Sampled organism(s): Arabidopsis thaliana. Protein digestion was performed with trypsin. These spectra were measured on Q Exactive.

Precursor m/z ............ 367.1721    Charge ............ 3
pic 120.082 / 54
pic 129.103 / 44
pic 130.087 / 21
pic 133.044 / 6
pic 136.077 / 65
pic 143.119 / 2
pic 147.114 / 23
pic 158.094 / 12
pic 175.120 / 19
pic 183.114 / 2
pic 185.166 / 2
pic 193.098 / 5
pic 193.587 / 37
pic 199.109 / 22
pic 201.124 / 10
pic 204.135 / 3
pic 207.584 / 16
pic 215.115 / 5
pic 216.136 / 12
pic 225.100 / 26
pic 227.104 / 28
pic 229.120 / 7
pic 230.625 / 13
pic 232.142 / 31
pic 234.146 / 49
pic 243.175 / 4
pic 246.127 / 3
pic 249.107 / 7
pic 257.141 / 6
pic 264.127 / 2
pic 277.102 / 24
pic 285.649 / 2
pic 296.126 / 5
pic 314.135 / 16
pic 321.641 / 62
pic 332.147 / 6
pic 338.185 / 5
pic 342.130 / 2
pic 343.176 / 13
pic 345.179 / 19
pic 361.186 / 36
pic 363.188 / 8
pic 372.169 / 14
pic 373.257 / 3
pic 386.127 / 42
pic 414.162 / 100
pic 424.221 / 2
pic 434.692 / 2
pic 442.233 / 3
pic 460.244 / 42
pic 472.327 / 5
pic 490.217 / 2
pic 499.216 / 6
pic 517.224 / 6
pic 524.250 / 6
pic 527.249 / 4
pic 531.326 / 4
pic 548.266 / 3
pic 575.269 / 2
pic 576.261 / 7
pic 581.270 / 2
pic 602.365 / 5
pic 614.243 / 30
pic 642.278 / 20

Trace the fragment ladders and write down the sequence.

Precursor m/z = 367.1721, charge = 3+, neutral mass = 1098.494 Da.

y ladder from the C-terminus, baseline water + proton = 19.018:
y1 175.120: +156.102 = R
y2 232.142: +57.022 = G
y3 361.186: +129.044 = E
y4 524.250: +163.064 = Y
y5 581.270: +57.020 = G
How far from the last y ion to MH+? 518.23 = an unread stretch

Reading the b ions from the N-terminus, with a proton (1.007) as the start:
b2 225.100: +224.093 = tentatively H + S, order unknown
b3 372.169: +147.069 = F
b5 576.261: +204.092 = tentatively F + G, order unknown

b 372.169 plus y 581.270 differs from the neutral mass plus two protons by 147.07 = F

Together the steps give (224.093 Da)FFGYEGR, with each open stretch written as its mass.

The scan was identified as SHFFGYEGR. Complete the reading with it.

SH weighs 224.091, for the gap of 224.093.
Peptide mass: 1098.488 Da (calculated).

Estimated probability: 99%
Peak identities: {"y1": 175.12, "y2": 232.14, "y3": 361.19, "y4": 524.25, "y5": 581.27, "b2": 225.10, "b3": 372.17, "b5": 576.26, "b7(2+)": 434.69, "y1-NH3": 158.09, "y2-NH3": 215.12, "y3-H2O": 343.18, "a5": 548.27, "imm F": 120.08, "imm Y": 136.08}